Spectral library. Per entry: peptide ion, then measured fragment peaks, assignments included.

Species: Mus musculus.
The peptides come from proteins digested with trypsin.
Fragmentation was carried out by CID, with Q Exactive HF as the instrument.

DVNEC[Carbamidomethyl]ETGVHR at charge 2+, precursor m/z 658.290
254.08 7
312.18 12 y2
387.13 8
392.67 14
404.12 12 int NEC[Carbamidomethyl]
416.13 9
417.16 7
422.22 8
457.20 8
458.13 8
494.21 13 y8^2
499.21 8
499.71 8
514.78 7
515.26 8
528.71 10
543.24 8
545.79 11
551.25 8 y9^2
552.24 14
556.32 8
567.73 7
569.32 43 y5
577.25 9
586.31 8
593.77 11
595.25 8
600.77 8 y10^2
601.83 7
606.26 11
623.25 7
627.26 9
633.34 7
634.72 7
642.28 8
649.78 29 p-17^2
650.28 34 p-17^2 13C
659.98 9
665.26 8
684.87 8
698.36 41 y6
715.76 7
727.24 11
727.32 7
729.40 7
772.44 8
773.42 19
784.90 8
801.31 12
841.36 10 y7-17
843.43 13
852.42 13
857.44 9
858.39 57 y7
901.96 8
935.52 32
954.78 8
987.44 30 y8
988.43 11
1002.46 8
1065.42 27
1102.47 31
1126.43 7
1316.55 100
Match confidence: near certain, 99%